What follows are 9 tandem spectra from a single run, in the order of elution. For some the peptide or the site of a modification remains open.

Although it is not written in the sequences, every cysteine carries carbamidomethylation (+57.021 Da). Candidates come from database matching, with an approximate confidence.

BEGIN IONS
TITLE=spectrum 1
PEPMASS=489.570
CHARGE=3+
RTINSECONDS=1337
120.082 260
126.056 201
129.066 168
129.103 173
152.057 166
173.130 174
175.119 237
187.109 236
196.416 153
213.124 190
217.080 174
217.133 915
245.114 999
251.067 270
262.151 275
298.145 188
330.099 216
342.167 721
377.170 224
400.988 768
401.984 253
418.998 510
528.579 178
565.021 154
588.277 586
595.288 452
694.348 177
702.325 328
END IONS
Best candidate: HSEIQVANPNDSR
ID confidence: 0.95
Modified residues: none
Molecular formula: C59H95N21O23
Theoretical neutral mass: 1465.6910 Da
Fragment assignments: y1 at 175.119 | y2 at 262.151 | b5++ at 298.145 | y5 at 588.277 | b5 at 595.288 | b6 at 694.348 | y6 at 702.325

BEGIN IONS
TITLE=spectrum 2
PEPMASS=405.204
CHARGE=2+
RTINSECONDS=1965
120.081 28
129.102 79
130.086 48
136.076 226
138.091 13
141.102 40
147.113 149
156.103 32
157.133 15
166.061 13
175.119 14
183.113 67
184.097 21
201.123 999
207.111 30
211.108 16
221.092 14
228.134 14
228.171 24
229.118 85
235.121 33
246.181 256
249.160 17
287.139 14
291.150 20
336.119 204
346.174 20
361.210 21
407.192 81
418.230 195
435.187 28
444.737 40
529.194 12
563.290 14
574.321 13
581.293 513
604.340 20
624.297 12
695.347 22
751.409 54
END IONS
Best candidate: DLYGDVK
ID confidence: 0.90
Modified residues: none
Molecular formula: C36H56N8O13
Theoretical neutral mass: 808.3967 Da
Fragment assignments: y1-H2O at 129.102 | y1-NH3 at 130.086 | immonium Y at 136.076 | y1 at 147.113 | a2 at 201.123 | b2-H2O at 211.108 | int(YG) at 221.092 | y2-H2O at 228.171 | b2 at 229.118 | y2 at 246.181 | y5++ at 291.150 | int(YGD) at 336.119 | y3 at 361.210 | y4 at 418.230 | int(YGDV) at 435.187 | y5 at 581.293

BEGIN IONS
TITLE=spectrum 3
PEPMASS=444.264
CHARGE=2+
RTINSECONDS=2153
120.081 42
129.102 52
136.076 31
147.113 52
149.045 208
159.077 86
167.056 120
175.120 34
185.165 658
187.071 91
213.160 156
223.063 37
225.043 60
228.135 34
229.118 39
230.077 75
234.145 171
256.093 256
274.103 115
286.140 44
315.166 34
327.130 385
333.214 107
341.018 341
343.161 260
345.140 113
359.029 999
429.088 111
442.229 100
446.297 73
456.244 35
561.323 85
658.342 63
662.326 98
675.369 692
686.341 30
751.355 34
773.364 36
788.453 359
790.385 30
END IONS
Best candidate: LVNDSLVK
ID confidence: 0.80
Runners-up: something else 0.20
Fragment assignments: y1-H2O at 129.102 | y1 at 147.113 | a2 at 185.165 | b2 at 213.160 | b4 at 442.229 | y4 at 446.297 | y5 at 561.323 | y6-NH3 at 658.342 | y6 at 675.369

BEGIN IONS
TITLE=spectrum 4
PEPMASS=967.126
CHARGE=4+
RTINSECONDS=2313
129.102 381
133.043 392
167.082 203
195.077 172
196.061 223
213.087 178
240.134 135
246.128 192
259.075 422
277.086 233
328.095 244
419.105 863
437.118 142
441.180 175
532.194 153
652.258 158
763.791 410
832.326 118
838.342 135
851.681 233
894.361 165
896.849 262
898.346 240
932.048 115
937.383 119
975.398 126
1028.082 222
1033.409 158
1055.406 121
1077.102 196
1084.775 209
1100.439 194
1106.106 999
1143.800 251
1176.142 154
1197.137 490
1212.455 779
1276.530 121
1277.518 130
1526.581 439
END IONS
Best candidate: EM[+15.9949]CLSM[+15.9949]CLQEKPTCASDEHPTGSEGCWGCCQK
ID confidence: 0.90
Modified residues: oxidation on M2 and oxidation on M6
Molecular formula: C151H237N45O58S8
Theoretical neutral mass: 3864.4745 Da
Fragment assignments: y1-H2O at 129.102 | immonium C(cam) at 133.043 | b2-CH4SO at 213.087 | b2-H2O at 259.075 | b2 at 277.086 | b3-H2O at 419.105 | b3 at 437.118 | b4-H2O at 532.194 | y5 at 652.258 | y13++ at 763.791 | y14++ at 832.326 | y6 at 838.342 | y23+++ at 894.361 | y15++ at 896.849 | y26+++ at 1028.082 | y18++ at 1033.409 | y8 at 1055.406 | y27+++ at 1077.102 | y28+++ at 1106.106 | y29+++ at 1143.800 | y30+++ at 1197.137 | y21++ at 1212.455 | y22++ at 1276.530 | y13 at 1526.581

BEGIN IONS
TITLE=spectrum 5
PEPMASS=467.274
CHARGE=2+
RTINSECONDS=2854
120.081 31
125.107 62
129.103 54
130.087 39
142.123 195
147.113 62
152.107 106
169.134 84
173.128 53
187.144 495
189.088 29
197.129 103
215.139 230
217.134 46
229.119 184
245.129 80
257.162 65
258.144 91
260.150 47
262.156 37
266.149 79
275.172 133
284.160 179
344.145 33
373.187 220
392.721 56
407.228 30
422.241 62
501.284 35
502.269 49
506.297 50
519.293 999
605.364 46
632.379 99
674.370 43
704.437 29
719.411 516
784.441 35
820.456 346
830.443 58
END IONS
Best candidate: ITSLKPM[+15.9949]K
ID confidence: 0.55
Runners-up: ISTLKPM[+15.9949]K 0.20; something else 0.25
Fragment assignments for the leading candidate: y1-H2O at 129.103 | y1-NH3 at 130.087 | y1 at 147.113 | a2 at 187.144 | int(TS) at 189.088 | b2-H2O at 197.129 | b2 at 215.139 | y4++ at 260.150 | b3-H2O at 284.160 | y3-H2O at 373.187 | y4-H2O at 501.284 | y4-NH3 at 502.269 | y4 at 519.293 | y5 at 632.379 | y6 at 719.411 | y7 at 820.456

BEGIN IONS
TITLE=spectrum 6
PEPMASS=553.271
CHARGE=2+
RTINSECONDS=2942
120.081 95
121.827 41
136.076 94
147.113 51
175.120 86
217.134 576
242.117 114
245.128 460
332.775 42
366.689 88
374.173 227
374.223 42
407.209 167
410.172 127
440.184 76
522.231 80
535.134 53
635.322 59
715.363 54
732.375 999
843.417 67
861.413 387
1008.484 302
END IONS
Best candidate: PFEPIDTMR
ID confidence: 0.90
Modified residues: none
Molecular formula: C49H76N12O15S
Theoretical neutral mass: 1104.5274 Da
Fragment assignments: immonium F at 120.081 | y1 at 175.120 | a2 at 217.134 | b2 at 245.128 | y6++ at 366.689 | b3 at 374.173 | y3 at 407.209 | y4 at 522.231 | y5 at 635.322 | y6 at 732.375 | y7-H2O at 843.417 | y7 at 861.413 | y8 at 1008.484

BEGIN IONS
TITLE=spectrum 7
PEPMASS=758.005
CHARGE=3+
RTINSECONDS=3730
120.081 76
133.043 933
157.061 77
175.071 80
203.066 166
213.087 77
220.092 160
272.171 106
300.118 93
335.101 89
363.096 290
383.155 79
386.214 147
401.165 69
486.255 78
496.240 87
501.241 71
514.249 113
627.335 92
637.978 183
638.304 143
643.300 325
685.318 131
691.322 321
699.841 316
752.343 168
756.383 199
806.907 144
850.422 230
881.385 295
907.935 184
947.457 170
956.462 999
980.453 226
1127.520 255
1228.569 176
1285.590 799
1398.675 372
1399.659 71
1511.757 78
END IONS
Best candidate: no confident match
Seems to contain ions of: SDCPDSTLLGTFVENHDNPR (3+, m/z 758.67): b2 at 203.066 | y2 at 272.171 | b3 at 363.096 | y3 at 386.214 | y4 at 501.241 | y5 at 638.304 | y6 at 752.343 | y7 at 881.385 | y8 at 980.453 | y9 at 1127.520 | y10 at 1228.569 | y11 at 1285.590 | y12 at 1398.675 | y13 at 1511.757

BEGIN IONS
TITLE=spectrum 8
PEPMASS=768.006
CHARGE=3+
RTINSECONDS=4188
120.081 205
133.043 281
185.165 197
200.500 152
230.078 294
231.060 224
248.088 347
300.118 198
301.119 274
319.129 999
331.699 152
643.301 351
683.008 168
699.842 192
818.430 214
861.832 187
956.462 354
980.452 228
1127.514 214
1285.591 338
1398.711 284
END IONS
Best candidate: unidentified

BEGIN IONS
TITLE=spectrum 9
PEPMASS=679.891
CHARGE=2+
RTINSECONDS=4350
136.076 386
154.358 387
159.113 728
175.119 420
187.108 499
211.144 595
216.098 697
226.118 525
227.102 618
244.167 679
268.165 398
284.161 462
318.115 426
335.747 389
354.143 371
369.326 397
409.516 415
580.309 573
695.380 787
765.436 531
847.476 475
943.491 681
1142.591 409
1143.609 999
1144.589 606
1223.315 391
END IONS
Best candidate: no confident match

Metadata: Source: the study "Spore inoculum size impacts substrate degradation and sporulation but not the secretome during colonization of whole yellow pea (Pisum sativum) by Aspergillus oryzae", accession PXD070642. Organisms in this study: Lathyrus oleraceus and Aspergillus oryzae RIB40. The study asks how spore inoculum size affects solid-state fermentation of whole yellow pea by Aspergillus oryzae, grown for 7 days. Aqueous extracts of colonized peas from different inoculum sizes were compared by secretome proteomics, alongside enzyme assays, colonization, biomass loss and sporulation. Aqueous extracts of colonized peas; SDC lysis, TCEP/CAA reduction-alkylation, Lys-C/trypsin digestion, C18 cleanup; nanoLC C18 85 min gradient, Orbitrap Exploris 480 DDA HCD, technical triplicates. Experimental condition: material: aqueous extract of colonized pea; time: 7 days; medium: whole yellow pea (solid-state fermentation). Proteins were proteolysed with trypsin. The mass spectrometer used for acquisition was Orbitrap Exploris 480.